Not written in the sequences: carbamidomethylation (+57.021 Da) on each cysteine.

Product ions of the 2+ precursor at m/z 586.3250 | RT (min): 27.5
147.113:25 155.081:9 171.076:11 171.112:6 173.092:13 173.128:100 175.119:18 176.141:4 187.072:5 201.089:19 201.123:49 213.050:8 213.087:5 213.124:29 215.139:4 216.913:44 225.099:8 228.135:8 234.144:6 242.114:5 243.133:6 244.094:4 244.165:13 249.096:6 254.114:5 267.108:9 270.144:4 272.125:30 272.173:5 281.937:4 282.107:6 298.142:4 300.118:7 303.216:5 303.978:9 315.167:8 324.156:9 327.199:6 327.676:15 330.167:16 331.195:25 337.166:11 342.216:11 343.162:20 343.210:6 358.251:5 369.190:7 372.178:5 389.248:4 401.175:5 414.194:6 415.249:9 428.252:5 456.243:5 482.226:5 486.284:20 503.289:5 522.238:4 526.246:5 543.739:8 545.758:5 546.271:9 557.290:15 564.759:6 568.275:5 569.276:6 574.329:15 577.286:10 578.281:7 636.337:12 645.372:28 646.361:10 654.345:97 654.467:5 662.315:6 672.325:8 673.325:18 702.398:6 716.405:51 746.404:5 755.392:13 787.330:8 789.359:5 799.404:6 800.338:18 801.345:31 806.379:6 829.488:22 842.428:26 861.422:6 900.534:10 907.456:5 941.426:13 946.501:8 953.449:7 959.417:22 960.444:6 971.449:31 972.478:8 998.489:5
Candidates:
1) AEAALAAAAEKR | secure, 99%
Modified residues: none
Chemical formula: C49H86N16O17
Explained intensity: 22%
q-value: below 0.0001
Taxon: Bos taurus
Neutral mass: 1170.635 Da
Residues the ladder does not order: A1-E2, A9-E10
Peak annotations: y7 = 716.405, b3 = 272.125, y6 = 645.372, y8 = 829.488, b4 = 343.162, y10++ = 486.284, b2 = 201.089, y1 = 175.119, y5 = 574.329, a2 = 173.092, y9 = 900.534, y8++ = 415.249, a4 = 315.167, b5 = 456.243, y4 = 503.289, y2 = 303.216, b3-H2O = 254.114, a5 = 428.252
Apparently also in the isolation window: SLESTPPEPSK, charge 2, m/z 586.30; its peaks: y1 = 147.113, b2 = 201.123, y2 = 234.144, b3 = 330.167, y5 = 557.290, y6 = 654.345, y7 = 755.392, y8 = 842.428

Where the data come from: The sample was taken from Bos taurus. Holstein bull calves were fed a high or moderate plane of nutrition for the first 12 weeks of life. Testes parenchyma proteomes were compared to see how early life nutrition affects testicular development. Sample conditions: material: testes parenchyma. The protease used was trypsin. Fragment spectra were generated by HCD and measured on Q Exactive.